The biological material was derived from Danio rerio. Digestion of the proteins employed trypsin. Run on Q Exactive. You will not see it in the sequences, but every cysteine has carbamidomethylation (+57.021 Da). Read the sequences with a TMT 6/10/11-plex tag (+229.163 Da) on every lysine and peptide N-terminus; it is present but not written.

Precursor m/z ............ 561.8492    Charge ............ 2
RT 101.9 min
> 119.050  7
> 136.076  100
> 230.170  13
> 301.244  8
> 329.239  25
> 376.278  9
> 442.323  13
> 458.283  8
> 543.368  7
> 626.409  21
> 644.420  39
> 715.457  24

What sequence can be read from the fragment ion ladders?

Neutral mass 1121.684 Da (precursor m/z 561.8492, 2+).

Take a proton (1.007) as the start and read the b series from the N-terminus:
b1 329.239: +328.232 = V with the terminal +229.16
b2 442.323: +113.084 = L/I
b3 543.368: +101.045 = T
b4 644.420: +101.052 = T
b5 715.457: +71.037 = A
How far from the last b ion to MH+ minus water? 389.22 = a gap (residues unknown)

The steps fix VLTTA[gap 389.22], where a mass stands for residues that they leave open. L stands for leucine or isoleucine, which have the same mass.

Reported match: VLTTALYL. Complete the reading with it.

The gap of 389.22 is LYL, calculated 389.231.
Calculated mass 1121.690 Da; observed 1121.684 Da.

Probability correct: 99%
Labelled peaks:
immonium Y 136.076
tag ion 230.170
a1 301.244
b1 329.239
b2 442.323
b3 543.368
b4-H2O 626.409
b4 644.420
b5 715.457